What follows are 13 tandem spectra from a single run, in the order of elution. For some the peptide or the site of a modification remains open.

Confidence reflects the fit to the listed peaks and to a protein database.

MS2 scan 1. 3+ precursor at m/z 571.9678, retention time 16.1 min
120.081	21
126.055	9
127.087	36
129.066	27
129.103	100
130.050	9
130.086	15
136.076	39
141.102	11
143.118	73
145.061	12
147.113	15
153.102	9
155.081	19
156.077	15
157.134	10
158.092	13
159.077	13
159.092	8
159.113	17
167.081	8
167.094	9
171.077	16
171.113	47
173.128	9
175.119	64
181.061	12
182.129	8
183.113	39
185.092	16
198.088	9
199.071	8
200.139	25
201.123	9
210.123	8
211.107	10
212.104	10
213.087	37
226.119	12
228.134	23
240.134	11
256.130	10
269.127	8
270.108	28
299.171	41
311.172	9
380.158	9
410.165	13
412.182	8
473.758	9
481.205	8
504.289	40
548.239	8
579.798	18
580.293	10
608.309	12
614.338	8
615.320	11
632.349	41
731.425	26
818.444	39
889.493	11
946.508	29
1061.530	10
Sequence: AVQVTGPDGASVQGSK[+57.0215]R [70%] or anything else [30%]
Neutral mass: 1712.882 Da
What each peak is: 143.12: a2 | 153.10: b2-H2O | 158.09: y1-NH3 | 171.11: b2 | 175.12: y1 | 256.13: int. TGP | 270.11: int. GPD | 299.17: b3 | 473.76: y9 2+ | 504.29: y4 | 579.80: y11 2+ | 608.31: y12 2+ | 614.34: y5-H2O | 615.32: y5-NH3 | 632.35: y5 | 818.44: y7 | 889.49: y8 | 946.51: y9 | 1061.53: y10

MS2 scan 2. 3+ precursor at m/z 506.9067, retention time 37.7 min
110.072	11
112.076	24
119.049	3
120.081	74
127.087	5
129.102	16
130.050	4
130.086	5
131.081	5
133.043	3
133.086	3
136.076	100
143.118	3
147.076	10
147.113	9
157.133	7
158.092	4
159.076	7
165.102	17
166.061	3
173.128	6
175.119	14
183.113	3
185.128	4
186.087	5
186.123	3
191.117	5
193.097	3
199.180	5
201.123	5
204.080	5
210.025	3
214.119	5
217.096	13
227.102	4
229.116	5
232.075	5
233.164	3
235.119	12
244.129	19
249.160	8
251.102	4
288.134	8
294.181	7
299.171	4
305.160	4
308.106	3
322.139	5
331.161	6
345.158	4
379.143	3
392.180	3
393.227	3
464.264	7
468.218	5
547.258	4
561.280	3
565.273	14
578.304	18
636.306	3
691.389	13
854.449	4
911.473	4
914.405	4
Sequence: FC[+57.0215]ALIDYAPHSN[-17.0265]K [75%] or anything else [25%]
Neutral mass: 1517.698 Da
What each peak is: 110.07: H immonium | 120.08: F immonium | 129.10: y1-H2O | 130.09: y1-NH3 | 133.04: C(cam) immonium | 136.08: Y immonium | 147.11: y1 | 157.13: int. AL-CO | 185.13: int. AL | 201.12: int. ID-CO | 204.08: int. C[+57.0215]A-CO | 227.10: y2-NH3 | 229.12: int. ID | 232.08: int. C[+57.0215]A | 235.12: int. PH | 244.13: y2 | 308.11: b2 | 331.16: y3 | 345.16: int. C[+57.0215]AL | 379.14: b3 | 392.18: int. IDY | 468.22: y4 | 547.26: y5-H2O | 565.27: y5 | 636.31: y6 | 914.41: y8

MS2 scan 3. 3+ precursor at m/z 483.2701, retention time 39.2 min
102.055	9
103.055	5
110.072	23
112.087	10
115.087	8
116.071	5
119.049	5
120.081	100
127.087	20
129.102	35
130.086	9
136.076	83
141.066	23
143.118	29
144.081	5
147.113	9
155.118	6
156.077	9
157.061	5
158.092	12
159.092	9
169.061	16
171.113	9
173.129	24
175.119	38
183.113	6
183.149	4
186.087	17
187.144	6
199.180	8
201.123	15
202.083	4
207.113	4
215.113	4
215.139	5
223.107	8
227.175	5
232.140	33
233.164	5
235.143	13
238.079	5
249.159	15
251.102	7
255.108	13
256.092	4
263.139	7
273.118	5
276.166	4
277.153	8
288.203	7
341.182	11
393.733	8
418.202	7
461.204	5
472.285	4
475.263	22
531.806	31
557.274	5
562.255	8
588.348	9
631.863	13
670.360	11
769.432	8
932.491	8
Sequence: ANSLLYVIRGEGR [99%]
Formula: C63H106N20O19
Neutral mass: 1446.788 Da
What each peak is: 102.06: E immonium | 112.09: R-NH3 immonium | 136.08: Y immonium | 158.09: a2 | 169.06: b2-NH3 | 175.12: y1 | 186.09: b2 | 215.11: y2-NH3 | 232.14: y2 | 255.11: b3-H2O | 256.09: b3-NH3 | 273.12: b3 | 393.73: y7 2+ | 418.20: y4 | 475.26: y8 2+ | 531.81: y9 2+ | 557.27: y5-NH3 | 588.35: y10 2+ | 631.86: y11 2+ | 670.36: y6-NH3 | 769.43: y7-NH3 | 932.49: y8-NH3

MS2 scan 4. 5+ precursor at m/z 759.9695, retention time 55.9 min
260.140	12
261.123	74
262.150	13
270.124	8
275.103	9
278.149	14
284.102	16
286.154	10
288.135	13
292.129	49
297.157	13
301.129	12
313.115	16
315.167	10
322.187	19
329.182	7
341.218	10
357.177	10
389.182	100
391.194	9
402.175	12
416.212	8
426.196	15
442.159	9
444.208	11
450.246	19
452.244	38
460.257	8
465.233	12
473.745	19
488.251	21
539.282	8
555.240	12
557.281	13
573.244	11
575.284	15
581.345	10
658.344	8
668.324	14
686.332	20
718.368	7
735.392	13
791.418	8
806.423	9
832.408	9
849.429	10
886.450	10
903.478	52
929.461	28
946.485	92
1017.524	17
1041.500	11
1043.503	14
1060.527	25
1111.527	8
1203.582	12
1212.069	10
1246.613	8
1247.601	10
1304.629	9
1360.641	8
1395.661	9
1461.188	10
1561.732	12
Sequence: unknown
Neutral mass: 3794.811 Da

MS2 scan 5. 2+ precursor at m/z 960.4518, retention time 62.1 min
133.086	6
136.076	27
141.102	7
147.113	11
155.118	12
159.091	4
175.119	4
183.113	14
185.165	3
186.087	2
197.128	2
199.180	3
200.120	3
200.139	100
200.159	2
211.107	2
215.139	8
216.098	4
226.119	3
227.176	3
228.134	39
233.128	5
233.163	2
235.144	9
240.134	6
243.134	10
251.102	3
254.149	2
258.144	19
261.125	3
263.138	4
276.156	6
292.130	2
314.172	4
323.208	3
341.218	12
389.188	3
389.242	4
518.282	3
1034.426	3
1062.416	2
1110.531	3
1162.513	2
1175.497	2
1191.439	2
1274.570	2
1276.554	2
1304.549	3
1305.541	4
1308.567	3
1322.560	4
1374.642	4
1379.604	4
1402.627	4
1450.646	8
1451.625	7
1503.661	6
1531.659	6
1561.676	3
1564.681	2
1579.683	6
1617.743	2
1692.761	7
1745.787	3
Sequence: NILEAAFNTNYEEIEK + a sodium ion in place of a proton (+21.982 Da) (site open) [90%]
Neutral mass: 1918.889 Da
What each peak is: 136.08: Y immonium | 147.11: y1 | 199.18: int. IL-CO | 200.14: a2 | 211.11: b2-NH3 | 215.14: int. LE-CO | 216.10: int. NT | 227.18: int. IL | 228.13: b2 | 243.13: int. LE | 258.14: y2-H2O | 276.16: y2 | 314.17: int. LEA | 323.21: b3-H2O | 341.22: b3 | 389.24: y3 | 518.28: y4 | 1308.57: y10 | 1379.60: y11 | 1402.63: b12 | 1450.65: y12 | 1531.66: b13 | 1561.68: y13-H2O | 1579.68: y13 | 1692.76: y14

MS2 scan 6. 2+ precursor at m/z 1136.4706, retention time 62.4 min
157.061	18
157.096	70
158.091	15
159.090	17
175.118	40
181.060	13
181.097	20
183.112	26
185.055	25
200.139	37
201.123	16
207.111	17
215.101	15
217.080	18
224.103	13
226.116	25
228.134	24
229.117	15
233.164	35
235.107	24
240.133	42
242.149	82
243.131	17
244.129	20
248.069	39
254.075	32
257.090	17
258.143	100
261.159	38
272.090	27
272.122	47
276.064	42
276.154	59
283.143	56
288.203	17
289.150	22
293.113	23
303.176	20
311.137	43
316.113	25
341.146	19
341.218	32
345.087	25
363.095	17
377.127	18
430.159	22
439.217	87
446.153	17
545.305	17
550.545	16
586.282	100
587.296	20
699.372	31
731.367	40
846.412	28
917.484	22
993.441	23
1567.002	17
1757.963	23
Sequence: GVDC[+57.0215]SFDTDNDEAFIFYEK [90%]
Formula: C100H138N22O37S
Neutral mass: 2270.927 Da
What each peak is: 157.10: b2 | 244.13: a3 | 258.14: y2-H2O | 272.12: b3 | 276.15: y2 | 316.11: int. DEA | 345.09: int. DC[+57.0215]S-H2O | 363.10: int. DC[+57.0215]S | 439.22: y3 | 446.15: int. DTDN | 586.28: y4 | 699.37: y5

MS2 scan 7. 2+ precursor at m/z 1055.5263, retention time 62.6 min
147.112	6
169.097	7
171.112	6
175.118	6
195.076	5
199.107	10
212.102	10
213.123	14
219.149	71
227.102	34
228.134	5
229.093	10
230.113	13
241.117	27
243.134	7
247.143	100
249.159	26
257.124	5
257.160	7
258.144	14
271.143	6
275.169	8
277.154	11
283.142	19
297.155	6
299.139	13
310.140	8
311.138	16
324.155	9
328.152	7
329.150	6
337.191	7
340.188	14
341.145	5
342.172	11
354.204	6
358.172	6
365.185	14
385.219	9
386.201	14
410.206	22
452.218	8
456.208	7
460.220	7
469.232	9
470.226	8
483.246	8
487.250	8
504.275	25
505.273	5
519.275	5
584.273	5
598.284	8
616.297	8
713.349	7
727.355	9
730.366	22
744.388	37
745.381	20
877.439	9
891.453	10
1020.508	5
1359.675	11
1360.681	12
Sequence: VFYLGGNPEIEFPE[+14.0157]TQQK [80%] or VFYLGGNPEIE[+14.0157]FPETQQK [10%] or anything else [10%]
The fragments leave the site open.
Neutral mass: 2109.038 Da
What each peak is for the first candidate: 147.11: y1 | 171.11: int. LG | 199.11: int. PE-CO | 212.10: int. NP | 213.12: int. PE[+14.0157]-CO | 219.15: a2 | 227.10: int. PE | 228.13: int. LGG | 229.09: int. GGN | 230.11: int. TQ | 241.12: int. PE[+14.0157] | 243.13: int. EI | 247.14: b2 | 249.16: int. YL-CO | 257.12: int. QQ | 257.16: y2-H2O | 258.14: y2-NH3 | 275.17: y2 | 277.15: int. YL | 283.14: int. FY-CO | 311.14: int. FY | 340.19: int. PEI | 341.15: int. NPE | 358.17: int. TQQ | 385.22: y3-H2O | 386.20: y3-NH3 | 410.21: b3 | 470.23: int. PE[+14.0157]TQ | 487.25: y4-NH3 | 504.28: y4 | 598.28: int. PE[+14.0157]TQQ | 616.30: int. PEIEF | 713.35: int. PEIEFP | 727.36: y6-NH3 | 744.39: y6 | 891.45: y7 | 1359.68: y11 | 1360.68: y11 isotope

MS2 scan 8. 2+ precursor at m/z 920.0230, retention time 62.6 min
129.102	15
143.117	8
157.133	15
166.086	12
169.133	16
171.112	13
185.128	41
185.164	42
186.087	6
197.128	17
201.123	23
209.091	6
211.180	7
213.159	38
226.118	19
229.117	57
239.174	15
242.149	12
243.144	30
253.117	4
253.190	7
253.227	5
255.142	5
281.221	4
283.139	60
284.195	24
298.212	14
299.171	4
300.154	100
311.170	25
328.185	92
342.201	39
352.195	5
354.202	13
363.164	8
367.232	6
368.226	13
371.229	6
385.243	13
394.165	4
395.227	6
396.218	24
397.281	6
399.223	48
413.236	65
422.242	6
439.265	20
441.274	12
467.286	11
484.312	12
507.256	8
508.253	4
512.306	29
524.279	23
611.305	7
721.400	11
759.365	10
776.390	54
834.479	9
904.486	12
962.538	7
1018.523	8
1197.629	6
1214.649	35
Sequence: VLDLAIPVNKPGQLQSF [99%]
Formula: C85H139N21O24
Neutral mass: 1838.031 Da
What each peak is: 166.09: y1 | 185.16: a2 | 213.16: b2 | 253.12: y2 | 283.14: int. PGQ | 298.21: int. LAI | 299.17: int. GQL | 300.15: int. DLA | 311.17: int. PVN | 328.19: b3 | 342.20: int. LDL | 363.16: y3-H2O | 413.24: int. LDLA | 439.27: int. PVNK | 441.27: b4 | 484.31: a5 | 512.31: b5 | 524.28: int. PGQLQ | 759.37: y7-NH3 | 776.39: y7 | 904.49: y8 | 1018.52: y9 | 1197.63: y11-NH3 | 1214.65: y11

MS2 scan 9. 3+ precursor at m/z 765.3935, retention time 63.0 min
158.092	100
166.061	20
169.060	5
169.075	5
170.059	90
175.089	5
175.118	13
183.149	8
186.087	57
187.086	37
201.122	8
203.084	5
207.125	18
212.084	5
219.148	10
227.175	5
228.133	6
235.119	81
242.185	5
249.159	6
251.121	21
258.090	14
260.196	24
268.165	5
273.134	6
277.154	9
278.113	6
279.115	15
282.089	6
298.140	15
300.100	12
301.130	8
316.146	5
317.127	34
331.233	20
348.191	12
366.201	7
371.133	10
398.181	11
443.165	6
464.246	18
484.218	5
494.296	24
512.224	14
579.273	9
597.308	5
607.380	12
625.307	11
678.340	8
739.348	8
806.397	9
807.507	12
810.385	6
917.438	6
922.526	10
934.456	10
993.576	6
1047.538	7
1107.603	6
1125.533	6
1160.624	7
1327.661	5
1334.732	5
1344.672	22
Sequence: NAMFVPHYNLNAN[+0.9840]SIIYALK [50%] or NAMFVPHYNLNAN[+0.9840]SILYALK [50%]
The sequence fits with Ile and with Leu.
Neutral mass: 2293.159 Da
What each peak is for the first candidate: 158.09: a2 | 169.06: b2-NH3 | 186.09: b2 | 242.19: y2-H2O | 260.20: y2 | 300.10: b3-NH3 | 317.13: b3 | 331.23: y3 | 348.19: int. IYA | 398.18: int. PHY | 494.30: y4 | 512.22: int. PHYN | 607.38: y5 | 625.31: int. PHYNL | 739.35: int. PHYNLN | 807.51: y7 | 922.53: y8 | 1107.60: y10 | 1334.73: y12

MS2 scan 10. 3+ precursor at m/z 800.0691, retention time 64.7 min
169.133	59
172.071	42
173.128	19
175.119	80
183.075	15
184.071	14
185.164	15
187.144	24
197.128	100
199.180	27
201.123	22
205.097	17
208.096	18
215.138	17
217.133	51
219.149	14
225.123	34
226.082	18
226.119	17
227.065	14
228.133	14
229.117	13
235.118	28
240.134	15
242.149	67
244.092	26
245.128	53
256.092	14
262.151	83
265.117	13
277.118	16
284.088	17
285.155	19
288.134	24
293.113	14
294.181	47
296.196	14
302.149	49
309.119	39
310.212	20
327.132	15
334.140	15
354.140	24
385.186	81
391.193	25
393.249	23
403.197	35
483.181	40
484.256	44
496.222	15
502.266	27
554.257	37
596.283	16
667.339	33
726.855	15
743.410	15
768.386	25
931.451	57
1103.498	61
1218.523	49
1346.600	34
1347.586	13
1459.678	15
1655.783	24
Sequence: LQPFGSLPVIQDGDYTLYESR [85%] or anything else [15%]
Formula: C109H164N26O35
Neutral mass: 2397.185 Da
What each peak is: 175.12: y1 | 225.12: b2-NH3 | 242.15: b2 | 262.15: y2 | 302.15: int. PFG | 310.21: int. LPV | 391.19: y3 | 502.27: int. PFGSL | 554.26: y4 | 667.34: y5 | 743.41: b7 | 768.39: y6 | 931.45: y7 | 1103.50: y9 | 1218.52: y10 | 1459.68: y12 | 1655.78: y14

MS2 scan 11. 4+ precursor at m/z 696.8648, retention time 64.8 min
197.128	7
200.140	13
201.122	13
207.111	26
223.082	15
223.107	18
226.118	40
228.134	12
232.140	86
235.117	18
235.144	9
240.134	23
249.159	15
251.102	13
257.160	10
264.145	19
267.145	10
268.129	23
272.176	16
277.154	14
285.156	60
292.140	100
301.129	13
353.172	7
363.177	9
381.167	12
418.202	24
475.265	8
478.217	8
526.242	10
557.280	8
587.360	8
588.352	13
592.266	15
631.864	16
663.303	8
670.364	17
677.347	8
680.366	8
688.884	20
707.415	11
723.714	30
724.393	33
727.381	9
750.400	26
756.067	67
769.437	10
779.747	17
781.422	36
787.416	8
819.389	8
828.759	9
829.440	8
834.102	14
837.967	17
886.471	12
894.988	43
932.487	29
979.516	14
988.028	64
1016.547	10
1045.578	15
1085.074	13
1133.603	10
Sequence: NGIYAPH[+57.0215]WNINANSLLYVIRGEGR [75%] or anything else [25%]
Neutral mass: 2783.430 Da
What each peak is: 200.14: int. NI-CO | 201.12: int. SL | 228.13: int. NI | 232.14: y2 | 249.16: int. IY-CO | 257.16: a3 | 264.15: int. PH[+57.0215]-CO | 267.15: b3-H2O | 268.13: b3-NH3 | 277.15: int. IY | 285.16: b3 | 292.14: int. PH[+57.0215] | 301.13: int. WN | 353.17: int. H[+57.0215]W-CO | 363.18: int. APH[+57.0215] | 381.17: int. H[+57.0215]W | 418.20: y4 | 475.27: y8 2+ | 478.22: int. PH[+57.0215]W | 526.24: int. YAPH[+57.0215] | 557.28: y5-NH3 | 588.35: y10 2+ | 592.27: int. PH[+57.0215]WN | 631.86: y11 2+ | 670.36: y6-NH3 | 680.37: y12-NH3 2+ | 688.88: y12 2+ | 723.71: y18 3+ | 724.39: y13 2+ | 756.07: y19 3+ | 769.44: y7-NH3 | 779.75: y20 3+ | 781.42: y14 2+ | 819.39: int. PH[+57.0215]WNIN | 834.10: y21 3+ | 837.97: y15 2+ | 886.47: y16-NH3 2+ | 894.99: y16 2+ | 932.49: y8-NH3 | 979.52: y17-NH3 2+ | 988.03: y17 2+ | 1045.58: y9-NH3 | 1085.07: y18 2+ | 1133.60: y19 2+

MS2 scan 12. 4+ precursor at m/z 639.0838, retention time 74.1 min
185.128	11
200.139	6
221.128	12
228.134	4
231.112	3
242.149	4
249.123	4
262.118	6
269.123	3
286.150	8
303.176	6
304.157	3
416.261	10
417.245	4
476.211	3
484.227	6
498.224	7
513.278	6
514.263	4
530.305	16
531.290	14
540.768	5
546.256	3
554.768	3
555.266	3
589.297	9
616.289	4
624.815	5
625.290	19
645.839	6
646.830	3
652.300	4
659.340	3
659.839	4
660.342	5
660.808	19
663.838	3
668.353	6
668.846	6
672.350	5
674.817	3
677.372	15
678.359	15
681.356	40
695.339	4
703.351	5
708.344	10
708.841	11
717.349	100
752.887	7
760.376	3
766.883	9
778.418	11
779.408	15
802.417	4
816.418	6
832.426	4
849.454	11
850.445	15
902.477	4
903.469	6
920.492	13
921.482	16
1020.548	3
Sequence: none found
Neutral mass: 2552.306 Da

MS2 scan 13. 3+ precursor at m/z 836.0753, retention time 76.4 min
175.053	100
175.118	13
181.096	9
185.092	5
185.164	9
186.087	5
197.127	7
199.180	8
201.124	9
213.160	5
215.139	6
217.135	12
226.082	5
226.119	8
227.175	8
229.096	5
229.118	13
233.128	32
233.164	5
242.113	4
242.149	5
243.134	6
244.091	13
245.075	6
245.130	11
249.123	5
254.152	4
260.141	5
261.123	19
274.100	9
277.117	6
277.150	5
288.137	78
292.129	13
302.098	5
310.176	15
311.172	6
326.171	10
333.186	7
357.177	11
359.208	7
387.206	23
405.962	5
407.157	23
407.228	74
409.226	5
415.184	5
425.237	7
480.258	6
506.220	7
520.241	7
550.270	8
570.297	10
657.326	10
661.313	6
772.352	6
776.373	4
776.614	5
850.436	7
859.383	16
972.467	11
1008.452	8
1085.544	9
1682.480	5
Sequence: [+43.0058]-MLVYQDLLTGDELLSDSYPYK [90%]
Formula: C113H172N24O38S
Neutral mass: 2505.204 Da
What each peak is: 175.05: b1 | 185.16: int. LV-CO | 197.13: int. LT-H2O | 199.18: int. LL-CO | 201.12: int. LS | 213.16: int. LV | 215.14: int. LT | 227.18: int. LL | 229.12: int. DL | 233.13: int. YP-CO | 243.13: int. EL | 244.09: int. QD | 245.08: int. DE | 260.14: a2 | 261.12: int. YP | 288.14: b2 | 292.13: int. YQ | 302.10: int. GDE | 310.18: y2 | 357.18: int. QDL | 359.21: a3 | 387.21: b3 | 407.16: int. YQD | 407.23: y3 | 415.18: int. GDEL | 520.24: int. YQDL | 550.27: b4 | 570.30: y4 | 657.33: y5 | 772.35: y6 | 859.38: y7 | 972.47: y8 | 1085.54: y9

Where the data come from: The sample was digested using trypsin. Fragmentation: HCD.